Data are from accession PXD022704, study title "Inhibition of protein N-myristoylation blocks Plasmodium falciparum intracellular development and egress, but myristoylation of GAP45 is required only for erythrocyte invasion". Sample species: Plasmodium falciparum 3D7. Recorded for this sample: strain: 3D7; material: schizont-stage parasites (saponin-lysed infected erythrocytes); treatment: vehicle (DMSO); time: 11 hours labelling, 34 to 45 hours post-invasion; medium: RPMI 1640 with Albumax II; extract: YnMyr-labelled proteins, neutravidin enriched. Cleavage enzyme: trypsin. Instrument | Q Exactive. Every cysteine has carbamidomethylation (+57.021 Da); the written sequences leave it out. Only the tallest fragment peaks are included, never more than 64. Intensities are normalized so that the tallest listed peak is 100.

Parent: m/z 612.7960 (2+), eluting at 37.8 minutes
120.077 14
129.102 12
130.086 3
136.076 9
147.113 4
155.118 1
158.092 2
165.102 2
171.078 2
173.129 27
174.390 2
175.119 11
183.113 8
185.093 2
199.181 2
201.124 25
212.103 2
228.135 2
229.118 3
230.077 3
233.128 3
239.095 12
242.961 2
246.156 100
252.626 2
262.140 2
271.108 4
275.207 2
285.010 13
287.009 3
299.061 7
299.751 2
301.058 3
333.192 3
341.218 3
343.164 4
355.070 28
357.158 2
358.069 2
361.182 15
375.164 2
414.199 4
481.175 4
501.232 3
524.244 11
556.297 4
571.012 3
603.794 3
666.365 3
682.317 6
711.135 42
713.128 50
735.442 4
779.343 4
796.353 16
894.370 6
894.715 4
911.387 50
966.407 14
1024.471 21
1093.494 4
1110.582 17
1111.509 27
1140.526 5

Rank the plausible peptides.
ISIDNASYN(deam)AR [high]

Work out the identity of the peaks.
immonium Y = 136.08, y1-NH3 = 158.09, a2 = 173.13, y1 = 175.12, b2-H2O = 183.11, b2 = 201.12, int ID = 229.12, int DN = 230.08, y2 = 246.16, int IDN = 343.16, y3 = 361.18, int IDNA = 414.20, y4 = 524.24, p-H2O²⁺ = 603.79, y6 = 682.32, y7 = 796.35, y8 = 911.39, y9 = 1024.47, y10-H2O = 1093.49, y10 = 1111.51

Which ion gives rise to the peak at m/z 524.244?
You are looking at y4 at m/z 524.244, which corresponds to the last 4 residues (YNAR), charge 1+.

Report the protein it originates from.
Calmodulin (PF3D7_1246400, Q8I4W8), residues 90 to 100.